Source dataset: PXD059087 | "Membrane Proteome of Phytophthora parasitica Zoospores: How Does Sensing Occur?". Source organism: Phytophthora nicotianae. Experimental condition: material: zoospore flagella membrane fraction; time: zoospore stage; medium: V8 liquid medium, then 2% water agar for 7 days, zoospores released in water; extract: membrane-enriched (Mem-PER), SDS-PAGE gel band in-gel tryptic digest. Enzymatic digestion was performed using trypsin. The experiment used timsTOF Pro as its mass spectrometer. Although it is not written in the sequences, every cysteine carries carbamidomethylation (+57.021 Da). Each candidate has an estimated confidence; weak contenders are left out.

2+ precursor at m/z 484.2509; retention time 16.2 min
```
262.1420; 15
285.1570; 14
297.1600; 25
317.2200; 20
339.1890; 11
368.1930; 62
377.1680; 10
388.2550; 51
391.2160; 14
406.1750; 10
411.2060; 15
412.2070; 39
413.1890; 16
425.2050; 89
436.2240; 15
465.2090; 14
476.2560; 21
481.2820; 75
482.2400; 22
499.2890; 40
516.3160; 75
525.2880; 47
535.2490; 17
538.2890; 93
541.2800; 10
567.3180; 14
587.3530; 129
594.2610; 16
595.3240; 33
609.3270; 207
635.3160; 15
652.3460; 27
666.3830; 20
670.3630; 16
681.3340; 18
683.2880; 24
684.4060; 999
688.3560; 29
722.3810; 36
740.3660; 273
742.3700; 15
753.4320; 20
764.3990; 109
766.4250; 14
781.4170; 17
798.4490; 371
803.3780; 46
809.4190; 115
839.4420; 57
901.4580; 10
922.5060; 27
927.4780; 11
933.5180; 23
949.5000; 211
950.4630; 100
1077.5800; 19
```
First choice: QVMALYDK (very high, 99%)
Mods: none | Calculated mass: 966.4845 Da | Precursor error: +2.9 ppm | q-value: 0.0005 | Protein match: 3-methyl-2-oxobutanoate hydroxymethyltransferase (AM587_10015201, W2HKY0) | Protein positions: 42-49
Explained peaks: 262.1420 -> y2, 425.2050 -> y3, 538.2890 -> y4, 609.3270 -> y5, 740.3660 -> y6, 839.4420 -> y7, 412.2070 -> b4-H2O, 413.1890 -> b4-NH3, 525.2880 -> b5-H2O, 688.3560 -> b6-H2O, 803.3780 -> b7-H2O
Apparently also in the isolation window: GLNPAQAIGK, 2+, precursor 484.78. Ions: 285.1570 -> b3, 317.2200 -> y3, 388.2550 -> y4, 516.3160 -> y5, 587.3530 -> y6, 652.3460 -> b7, 684.4060 -> y7, 798.4490 -> y8